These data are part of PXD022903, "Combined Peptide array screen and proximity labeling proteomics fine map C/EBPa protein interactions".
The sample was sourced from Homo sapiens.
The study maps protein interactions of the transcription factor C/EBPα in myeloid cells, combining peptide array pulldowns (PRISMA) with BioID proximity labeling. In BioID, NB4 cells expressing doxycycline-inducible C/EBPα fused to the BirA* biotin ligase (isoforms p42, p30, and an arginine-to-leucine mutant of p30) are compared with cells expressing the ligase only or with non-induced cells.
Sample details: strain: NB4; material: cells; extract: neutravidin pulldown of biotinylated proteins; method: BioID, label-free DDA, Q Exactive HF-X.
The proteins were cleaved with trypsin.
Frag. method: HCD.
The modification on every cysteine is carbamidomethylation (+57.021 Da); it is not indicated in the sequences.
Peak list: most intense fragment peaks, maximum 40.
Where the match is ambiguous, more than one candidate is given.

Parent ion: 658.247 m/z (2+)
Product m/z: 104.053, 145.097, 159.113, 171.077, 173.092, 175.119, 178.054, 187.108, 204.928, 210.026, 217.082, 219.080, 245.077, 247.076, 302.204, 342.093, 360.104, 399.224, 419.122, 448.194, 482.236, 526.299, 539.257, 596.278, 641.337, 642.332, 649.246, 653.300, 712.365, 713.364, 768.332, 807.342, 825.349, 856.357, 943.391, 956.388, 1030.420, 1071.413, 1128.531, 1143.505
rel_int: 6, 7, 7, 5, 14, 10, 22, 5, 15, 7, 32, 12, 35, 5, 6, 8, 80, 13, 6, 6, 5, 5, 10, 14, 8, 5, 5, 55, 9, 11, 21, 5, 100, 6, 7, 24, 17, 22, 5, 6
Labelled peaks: {"y1 +R": 175.119, "y4 +GSY": 482.236, "y5 +G": 539.257, "y6 +G": 596.278, "y7 +G": 653.300, "y8 +D": 768.332, "y9 +G": 825.349, "y10 +M": 956.388, "y11 +D": 1071.413, "b2 +DE": 245.077, "b3 +D": 360.104, "y9-H2O": 807.342, "b3-H2O": 342.093, "a2": 217.082, "precursor-H2O++": 649.246, "int. DM-CO": 219.080, "int. DM": 247.076, "int. DMGD": 419.122, "immonium M": 104.053}
Suggested sequence: DEDMGDGGGGSYR (very high, 99%)
Elemental formula: C50H74N16O24S
Calculated mass: 1314.4783 Da
Share of listed intensity explained: 71%
Bonds covered: 9 of 12
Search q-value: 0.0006
Protein match: Zinc finger CCCH domain-containing protein 4 (ZC3H4, Q9UPT8)
Protein positions: 365-377
Taxon: Homo sapiens
Neutral mass: 1314.479 Da
Order not shown by the fragments: D1-E2, G10-Y12